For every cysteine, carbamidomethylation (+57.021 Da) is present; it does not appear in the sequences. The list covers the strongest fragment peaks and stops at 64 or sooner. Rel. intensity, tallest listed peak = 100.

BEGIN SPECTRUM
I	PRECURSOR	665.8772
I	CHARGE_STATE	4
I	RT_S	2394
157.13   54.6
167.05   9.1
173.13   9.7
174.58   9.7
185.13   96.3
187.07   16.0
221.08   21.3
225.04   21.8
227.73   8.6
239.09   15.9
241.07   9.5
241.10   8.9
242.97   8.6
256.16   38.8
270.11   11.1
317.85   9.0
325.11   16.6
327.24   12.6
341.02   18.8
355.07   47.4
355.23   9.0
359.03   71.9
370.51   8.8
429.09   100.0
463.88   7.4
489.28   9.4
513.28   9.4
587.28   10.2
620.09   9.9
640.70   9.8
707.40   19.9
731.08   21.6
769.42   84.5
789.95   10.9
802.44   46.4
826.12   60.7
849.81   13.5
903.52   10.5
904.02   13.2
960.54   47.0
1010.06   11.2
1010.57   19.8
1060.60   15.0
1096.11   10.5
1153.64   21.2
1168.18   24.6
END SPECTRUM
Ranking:
#1 LAAVDATVNQVLASRYGIRGFPTIK [90%]
Monoisotopic mass: 2659.4810 Da
Precursor mass error: -0.5 ppm
Backbone bonds with an ion: 11 of 24
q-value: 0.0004
Order not shown by the fragments: Q10-V11, A13-K25
Labelled peaks: 185.13 b_2; 769.42 y_21+++; 826.12 y_23+++; 157.13 a_2; 960.54 y_17++; 802.44 y_22+++; 256.16 b_3; 731.08 y_20+++; 1153.64 y_21++; 707.40 y_19+++; 1010.57 y_18++ M+1; 187.07 internal DA; 1060.60 y_19++; 849.81 y_24+++; 904.02 y_16++ M+1; 327.24 a_4; 1010.06 y_18++; 789.95 y_14++; 903.52 y_16++; 1096.11 y_20++; 640.70 y_17+++; 489.28 y_13+++; 355.23 b_4

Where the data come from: Enzyme used for proteolysis: trypsin. The technique used to fragment the peptides was HCD.